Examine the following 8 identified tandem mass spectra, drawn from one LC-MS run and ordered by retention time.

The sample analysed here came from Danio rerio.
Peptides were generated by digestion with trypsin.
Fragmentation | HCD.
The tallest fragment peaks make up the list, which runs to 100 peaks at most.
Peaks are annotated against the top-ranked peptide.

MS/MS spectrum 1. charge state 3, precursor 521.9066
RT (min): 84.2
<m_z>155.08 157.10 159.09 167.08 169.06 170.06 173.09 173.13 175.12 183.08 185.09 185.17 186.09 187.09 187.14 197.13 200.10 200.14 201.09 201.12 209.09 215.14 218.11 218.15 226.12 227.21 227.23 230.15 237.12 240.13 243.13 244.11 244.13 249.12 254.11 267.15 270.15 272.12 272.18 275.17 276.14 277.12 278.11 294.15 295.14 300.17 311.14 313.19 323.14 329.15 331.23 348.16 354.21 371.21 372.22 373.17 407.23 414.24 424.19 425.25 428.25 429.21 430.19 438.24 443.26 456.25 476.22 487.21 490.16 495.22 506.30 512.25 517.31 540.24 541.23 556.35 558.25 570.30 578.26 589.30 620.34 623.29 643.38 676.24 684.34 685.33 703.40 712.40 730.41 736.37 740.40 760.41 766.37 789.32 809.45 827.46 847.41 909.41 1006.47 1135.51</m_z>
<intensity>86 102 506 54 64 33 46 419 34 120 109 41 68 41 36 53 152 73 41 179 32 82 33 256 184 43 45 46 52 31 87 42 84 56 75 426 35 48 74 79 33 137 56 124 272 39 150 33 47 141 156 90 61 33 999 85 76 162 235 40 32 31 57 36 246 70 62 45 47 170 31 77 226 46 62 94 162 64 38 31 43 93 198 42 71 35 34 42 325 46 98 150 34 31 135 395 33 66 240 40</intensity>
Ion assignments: 159.09 is imm W, 169.06 is b2-NH3+, 186.09 is b2+, 200.14 is y2-H2O+, 201.12 is y2-NH3+, 218.15 is y2+, 331.23 is y3+, 371.21 is internal WLA, 373.17 is internal DKE, 429.21 is b4+, 430.19 is internal GWW, 487.21 is internal NDKE, 490.16 is internal PC[+45.9877]GW, 495.22 is y8-NH3++, 517.31 is y4+, 540.24 is b5-H2O+, 541.23 is b5-NH3+, 558.25 is b5+, 676.24 is internal PC[+45.9877]GWW, 703.40 is y5+, 760.41 is y6+, 789.32 is internal PC[+45.9877]GWWL, 909.41 is y7+, 1006.47 is y8+, 1135.51 is y9+
Possible peptides: {"ANDKEPC[+45.9877]GWWLAK": "90%"}
Probably co-isolated: FFEAQLPSSLAPGAK (3+), giving 275.17 is y3+, 295.14 is b2+, 372.22 is y4+, 424.19 is b3+, 443.26 is y5+, 556.35 is y6+, 623.29 is b5+, 643.38 is y7+, 730.41 is y8+, 736.37 is b6+, 827.46 is y9+

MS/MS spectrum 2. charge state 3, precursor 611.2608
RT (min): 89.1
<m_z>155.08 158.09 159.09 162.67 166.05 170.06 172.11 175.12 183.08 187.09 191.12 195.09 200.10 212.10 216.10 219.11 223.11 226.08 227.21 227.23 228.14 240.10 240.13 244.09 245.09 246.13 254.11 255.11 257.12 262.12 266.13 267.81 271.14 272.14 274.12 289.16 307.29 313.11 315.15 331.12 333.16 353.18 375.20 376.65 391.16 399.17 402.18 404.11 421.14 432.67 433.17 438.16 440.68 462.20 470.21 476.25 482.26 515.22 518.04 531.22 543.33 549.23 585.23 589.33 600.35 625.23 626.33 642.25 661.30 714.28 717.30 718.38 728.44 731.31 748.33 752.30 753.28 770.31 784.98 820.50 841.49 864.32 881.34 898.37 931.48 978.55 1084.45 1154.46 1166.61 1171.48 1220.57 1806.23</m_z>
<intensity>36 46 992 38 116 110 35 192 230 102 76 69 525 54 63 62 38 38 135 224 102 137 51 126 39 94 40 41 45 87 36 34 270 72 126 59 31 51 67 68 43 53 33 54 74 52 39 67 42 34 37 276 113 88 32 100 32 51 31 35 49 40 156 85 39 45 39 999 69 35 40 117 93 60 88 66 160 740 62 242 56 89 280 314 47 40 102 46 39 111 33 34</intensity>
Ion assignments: 158.09 is y1-NH3+, 159.09 is imm W, 172.11 is a2+, 175.12 is y1+, 183.08 is b2-NH3+, 191.12 is internal AF-CO, 200.10 is b2+, 216.10 is internal NE-CO, 219.11 is internal AF, 226.08 is internal NE-H2O, 244.09 is internal NE, 246.13 is internal SW-CO, 254.11 is b3-NH3+, 257.12 is internal QQ, 262.12 is internal FN, 271.14 is b3+, 272.14 is y2-NH3+, 274.12 is internal SW, 289.16 is y2+, 313.11 is y5-NH3++, 315.15 is internal WQ, 331.12 is internal NES, 333.16 is internal AFN, 391.16 is internal FNE, 402.18 is internal SWQ, 421.14 is y3-NH3+, 438.16 is y3+, 462.20 is internal AFNE, 515.22 is b5-NH3+, 531.22 is internal ESWQ, 585.23 is y4+, 625.23 is y5-NH3+, 642.25 is y5+, 661.30 is b6+, 731.31 is b7-NH3+, 748.33 is b7+, 753.28 is y6-NH3+, 770.31 is y6+, 881.34 is y7-NH3+, 898.37 is y7+, 1084.45 is y8+, 1154.46 is y9-NH3+, 1171.48 is y9+
Possible peptides: {"AQAFNESWQQGFC[+45.9877]NR": "90%"}

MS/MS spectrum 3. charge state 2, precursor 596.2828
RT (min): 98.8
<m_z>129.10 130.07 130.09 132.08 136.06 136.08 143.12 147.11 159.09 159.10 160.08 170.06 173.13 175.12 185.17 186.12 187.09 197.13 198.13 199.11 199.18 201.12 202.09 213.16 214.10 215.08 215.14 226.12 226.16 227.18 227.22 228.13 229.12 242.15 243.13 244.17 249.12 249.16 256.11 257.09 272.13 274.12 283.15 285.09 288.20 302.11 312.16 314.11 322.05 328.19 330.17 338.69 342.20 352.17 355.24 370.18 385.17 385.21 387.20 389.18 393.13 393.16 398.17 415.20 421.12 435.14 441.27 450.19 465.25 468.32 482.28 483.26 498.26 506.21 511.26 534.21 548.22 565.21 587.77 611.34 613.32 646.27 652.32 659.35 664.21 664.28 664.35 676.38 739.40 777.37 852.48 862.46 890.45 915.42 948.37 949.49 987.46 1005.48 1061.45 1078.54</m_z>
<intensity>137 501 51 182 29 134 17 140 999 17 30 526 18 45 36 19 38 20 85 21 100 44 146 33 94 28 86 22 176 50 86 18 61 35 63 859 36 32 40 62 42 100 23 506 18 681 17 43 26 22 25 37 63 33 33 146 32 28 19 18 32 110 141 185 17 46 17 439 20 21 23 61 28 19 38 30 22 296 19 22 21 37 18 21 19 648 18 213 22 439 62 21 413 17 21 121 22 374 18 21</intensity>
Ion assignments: 129.10 is y1-H2O+, 130.09 is y1-NH3+, 147.11 is y1+, 159.09 is imm W, 185.17 is internal IV-CO, 199.18 is internal LI-CO, 201.12 is internal DL-CO, 213.16 is internal IV, 226.16 is y2-H2O+, 227.18 is internal LI, 229.12 is internal DL, 244.17 is y2+, 272.13 is internal VDG, 274.12 is a2+, 302.11 is b2+, 322.05 is internal DGC[+45.9877], 328.19 is internal IVD, 342.20 is internal DLI, 385.21 is internal IVDG, 387.20 is a3+, 389.18 is y7++, 393.16 is y3+, 415.20 is b3+, 421.12 is internal VDGC[+45.9877], 441.27 is internal DLIV, 450.19 is y4+, 565.21 is y5+, 587.77 is parent-NH3++, 646.27 is y6-H2O+, 664.28 is y6+, 777.37 is y7+, 890.45 is y8+, 987.46 is y9-H2O+, 1005.48 is y9+
Possible peptides: {"WDLIVDGC[+45.9877]PK": "90%"}

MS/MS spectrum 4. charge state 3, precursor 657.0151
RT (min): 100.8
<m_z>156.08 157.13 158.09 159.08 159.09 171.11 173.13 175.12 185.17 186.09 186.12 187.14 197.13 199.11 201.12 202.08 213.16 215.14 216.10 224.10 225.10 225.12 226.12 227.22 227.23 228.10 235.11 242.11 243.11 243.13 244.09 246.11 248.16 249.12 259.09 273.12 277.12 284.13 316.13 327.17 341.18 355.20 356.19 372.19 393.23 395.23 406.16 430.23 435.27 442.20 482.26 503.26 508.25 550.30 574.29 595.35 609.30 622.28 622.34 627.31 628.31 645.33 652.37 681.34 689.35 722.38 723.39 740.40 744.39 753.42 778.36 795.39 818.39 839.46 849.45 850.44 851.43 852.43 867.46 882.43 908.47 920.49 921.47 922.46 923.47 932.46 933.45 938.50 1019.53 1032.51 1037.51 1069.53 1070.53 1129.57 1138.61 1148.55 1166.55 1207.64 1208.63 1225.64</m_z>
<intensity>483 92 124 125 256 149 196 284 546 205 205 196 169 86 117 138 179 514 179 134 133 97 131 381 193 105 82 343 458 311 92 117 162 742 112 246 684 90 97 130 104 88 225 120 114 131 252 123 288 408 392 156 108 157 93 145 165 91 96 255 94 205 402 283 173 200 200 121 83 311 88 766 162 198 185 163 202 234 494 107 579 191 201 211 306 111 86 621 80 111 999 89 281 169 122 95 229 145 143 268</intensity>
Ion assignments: 159.08 is b2+, 242.11 is b3-H2O+, 248.16 is y2+, 273.12 is internal SNA, 355.20 is b4-H2O+, 372.19 is internal SNAV, 395.23 is y3+, 482.26 is y4+, 574.29 is b6+, 595.35 is y5+, 627.31 is b7-H2O+, 645.33 is b7+, 652.37 is y6+, 744.39 is b8+, 753.42 is y7+, 849.45 is y8-H2O+, 850.44 is y8-NH3+, 867.46 is y8+, 920.49 is y9-H2O+, 921.47 is y9-NH3+, 938.50 is y9+, 1138.61 is y11+, 1207.64 is y12-H2O+, 1208.63 is y12-NH3+, 1225.64 is y12+
Possible peptides: {"ASTLSNAVSSLANTGISFTK": "99%"}
Molecular formula: C84H141N23O31 | Order not shown by the fragments: A1-S2, T3-N6, S10-L11, T19-K20
Probably co-isolated: FEELNMDLFR (2+), giving 175.12 is y1+, 277.12 is b2+, 406.16 is b3+, 435.27 is y3+, 550.30 is y4+, 681.34 is y5+, 795.39 is y6+, 908.47 is y7+, 1037.51 is y8+

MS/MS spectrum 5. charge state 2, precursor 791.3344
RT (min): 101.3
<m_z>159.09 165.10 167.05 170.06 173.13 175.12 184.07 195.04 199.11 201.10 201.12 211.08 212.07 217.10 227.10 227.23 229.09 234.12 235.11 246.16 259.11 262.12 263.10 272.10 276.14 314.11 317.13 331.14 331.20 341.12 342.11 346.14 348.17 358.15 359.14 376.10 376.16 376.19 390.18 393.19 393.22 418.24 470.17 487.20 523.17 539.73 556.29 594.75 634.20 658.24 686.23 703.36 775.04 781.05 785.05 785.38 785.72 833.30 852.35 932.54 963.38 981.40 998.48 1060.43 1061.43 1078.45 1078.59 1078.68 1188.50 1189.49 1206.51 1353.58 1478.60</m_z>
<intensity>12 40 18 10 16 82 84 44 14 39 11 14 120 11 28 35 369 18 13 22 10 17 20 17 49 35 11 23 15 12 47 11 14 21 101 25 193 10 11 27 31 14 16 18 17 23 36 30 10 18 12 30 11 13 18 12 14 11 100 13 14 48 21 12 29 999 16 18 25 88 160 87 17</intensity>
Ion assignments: 175.12 is y1+, 199.11 is internal PE-CO, 201.10 is a2+, 211.08 is b2-H2O+, 212.07 is b2-NH3+, 227.10 is internal PE, 229.09 is b2+, 234.12 is internal NF-CO, 246.16 is y2+, 262.12 is internal NF, 276.14 is internal FQ, 348.17 is a3+, 358.15 is b3-H2O+, 359.14 is b3-NH3+, 376.10 is internal PEC[+45.9877], 376.16 is b3+, 390.18 is internal NFQ, 393.22 is y3+, 487.20 is b4-NH3+, 523.17 is internal PEC[+45.9877]F, 539.73 is y8++, 556.29 is y4+, 594.75 is y9-H2O++, 686.23 is internal PEC[+45.9877]FY, 703.36 is y5+, 833.30 is internal PEC[+45.9877]FYF, 852.35 is y6+, 963.38 is y7-H2O+, 981.40 is y7+, 1060.43 is y8-H2O+, 1061.43 is y8-NH3+, 1078.45 is y8+, 1188.50 is y9-H2O+, 1189.49 is y9-NH3+, 1206.51 is y9+, 1353.58 is y10+
Possible peptides: {"NNFQPEC[+45.9877]FYFAR": "90%"}

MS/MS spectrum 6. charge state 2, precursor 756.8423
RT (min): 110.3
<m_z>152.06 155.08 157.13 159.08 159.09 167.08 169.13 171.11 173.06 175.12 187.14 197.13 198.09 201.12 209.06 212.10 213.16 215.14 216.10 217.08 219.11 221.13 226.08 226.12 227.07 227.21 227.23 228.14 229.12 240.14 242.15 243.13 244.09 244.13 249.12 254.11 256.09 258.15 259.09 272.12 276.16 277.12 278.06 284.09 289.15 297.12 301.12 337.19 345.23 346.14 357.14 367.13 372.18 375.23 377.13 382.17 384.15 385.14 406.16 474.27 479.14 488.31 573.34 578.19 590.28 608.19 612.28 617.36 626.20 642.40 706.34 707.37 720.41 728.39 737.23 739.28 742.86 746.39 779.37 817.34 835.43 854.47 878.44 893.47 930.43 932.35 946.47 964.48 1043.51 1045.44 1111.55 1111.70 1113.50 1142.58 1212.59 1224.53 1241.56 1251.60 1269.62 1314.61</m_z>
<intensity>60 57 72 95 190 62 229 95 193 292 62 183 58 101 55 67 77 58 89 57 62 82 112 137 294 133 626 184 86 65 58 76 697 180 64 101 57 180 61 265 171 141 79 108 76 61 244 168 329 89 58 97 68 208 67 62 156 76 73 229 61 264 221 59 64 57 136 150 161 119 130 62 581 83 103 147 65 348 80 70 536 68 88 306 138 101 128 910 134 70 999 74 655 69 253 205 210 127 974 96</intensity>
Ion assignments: 173.06 is b2+, 244.13 is a3+, 254.11 is b3-H2O+, 258.15 is y2-H2O+, 272.12 is b3+, 276.16 is y2+, 372.18 is internal EEL, 375.23 is y3+, 377.13 is internal VQC[+45.9877], 382.17 is b4-H2O+, 406.16 is internal FEE, 488.31 is y4+, 612.28 is y10-H2O++, 617.36 is y5+, 728.39 is y6-H2O+, 746.39 is y6+, 893.47 is y7+, 1113.50 is y9+, 1224.53 is y10-NH3+, 1241.56 is y10+
Possible peptides: {"DGVQC[+45.9877]AFEELVEK": "90%"}
Probably co-isolated: DQGTFEDFVEGLR (2+), giving 175.12 is y1+, 244.09 is b2+, 301.12 is b3+, 345.23 is y3+, 474.27 is y4+, 573.34 is y5+, 720.41 is y6+, 835.43 is y7+, 964.48 is y8+, 1111.55 is y9+, 1212.59 is y10+, 1269.62 is y11+

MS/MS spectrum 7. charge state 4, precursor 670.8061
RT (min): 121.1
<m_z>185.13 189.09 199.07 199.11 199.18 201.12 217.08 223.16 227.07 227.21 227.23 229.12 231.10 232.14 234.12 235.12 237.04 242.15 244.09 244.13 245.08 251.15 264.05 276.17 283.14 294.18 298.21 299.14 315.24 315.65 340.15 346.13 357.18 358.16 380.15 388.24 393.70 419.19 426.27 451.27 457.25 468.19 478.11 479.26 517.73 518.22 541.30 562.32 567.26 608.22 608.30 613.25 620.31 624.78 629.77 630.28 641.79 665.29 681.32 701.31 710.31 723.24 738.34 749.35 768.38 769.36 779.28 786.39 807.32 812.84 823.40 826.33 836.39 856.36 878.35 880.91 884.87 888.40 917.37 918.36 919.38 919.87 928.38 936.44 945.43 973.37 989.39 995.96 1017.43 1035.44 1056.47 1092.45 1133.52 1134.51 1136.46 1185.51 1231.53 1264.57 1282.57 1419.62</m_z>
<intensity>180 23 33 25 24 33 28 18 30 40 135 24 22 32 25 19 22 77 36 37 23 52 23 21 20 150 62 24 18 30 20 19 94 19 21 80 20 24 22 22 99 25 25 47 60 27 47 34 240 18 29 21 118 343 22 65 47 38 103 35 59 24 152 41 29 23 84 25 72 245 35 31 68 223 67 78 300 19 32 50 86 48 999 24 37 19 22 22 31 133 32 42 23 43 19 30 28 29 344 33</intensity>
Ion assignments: 185.13 is b2+, 276.17 is y2-H2O+, 294.18 is y2+, 298.21 is b3+, 340.15 is internal EDL-H2O, 346.13 is internal TED, 357.18 is internal LQD, 358.16 is internal EDL, 380.15 is internal YSE, 426.27 is b4+, 457.25 is y3+, 479.26 is internal DLLH, 541.30 is b5+, 620.31 is y4+, 624.78 is y20++++, 641.79 is y10++, 701.31 is y11-H2O++, 710.31 is y11++, 749.35 is y5+, 823.40 is y13++, 836.39 is y6+, 880.91 is y14++, 945.43 is y15++, 995.96 is y16++, 1056.47 is y8+, 1185.51 is y9+, 1264.57 is y10-H2O+, 1282.57 is y10+, 1419.62 is y11+
Possible peptides: {"ALLQDC[+45.9877]TEDLLHPEGYSEYYFK": "90%"}

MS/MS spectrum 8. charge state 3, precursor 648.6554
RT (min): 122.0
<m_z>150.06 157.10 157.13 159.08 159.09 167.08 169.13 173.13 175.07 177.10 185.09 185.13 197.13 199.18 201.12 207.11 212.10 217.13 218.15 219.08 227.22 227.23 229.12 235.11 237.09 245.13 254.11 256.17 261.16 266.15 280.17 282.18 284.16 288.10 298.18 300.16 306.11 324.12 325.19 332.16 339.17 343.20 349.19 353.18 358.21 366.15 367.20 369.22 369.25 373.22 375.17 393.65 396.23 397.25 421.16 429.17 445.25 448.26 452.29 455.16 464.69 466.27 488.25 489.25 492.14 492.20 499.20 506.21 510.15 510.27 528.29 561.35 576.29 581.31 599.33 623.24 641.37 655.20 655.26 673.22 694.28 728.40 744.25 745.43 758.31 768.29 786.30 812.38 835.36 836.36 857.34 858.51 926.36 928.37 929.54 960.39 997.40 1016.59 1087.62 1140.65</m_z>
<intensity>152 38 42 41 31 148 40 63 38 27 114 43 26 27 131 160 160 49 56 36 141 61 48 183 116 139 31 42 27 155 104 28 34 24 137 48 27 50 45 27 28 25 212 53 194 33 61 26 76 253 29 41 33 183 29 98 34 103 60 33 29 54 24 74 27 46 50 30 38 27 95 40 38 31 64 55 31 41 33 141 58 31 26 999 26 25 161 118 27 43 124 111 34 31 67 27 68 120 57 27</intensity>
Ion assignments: 157.10 is internal PS-CO, 157.13 is internal AL-CO, 159.08 is internal SA, 167.08 is internal PS-H2O, 185.09 is internal PS, 185.13 is internal AL, 201.12 is y2-NH3+, 207.11 is a2+, 218.15 is y2+, 235.11 is b2+, 256.17 is internal ALA, 280.17 is internal LPS-H2O, 282.18 is internal ALP, 298.18 is internal LPS, 332.16 is y3-NH3+, 343.20 is internal SALA, 349.19 is y3+, 366.15 is b3+, 369.22 is internal SALP, 373.22 is y7++, 397.25 is internal PSLV, 421.16 is internal C[+45.9877]SAL, 448.26 is y4+, 528.29 is internal PSLVM, 561.35 is y5+, 599.33 is internal PSLVMA, 655.20 is b6-H2O+, 673.22 is b6+, 728.40 is y7-NH3+, 745.43 is y7+, 758.31 is a7+, 768.29 is b7-H2O+, 786.30 is b7+, 857.34 is b8+, 858.51 is y8+, 928.37 is b9+, 929.54 is y9+, 997.40 is b10-H2O+, 1016.59 is y10+, 1087.62 is y11+, 1140.65 is y12-H2O+
Possible peptides: {"YAMC[+45.9877]SALAASALPSLVMAK": "90%"}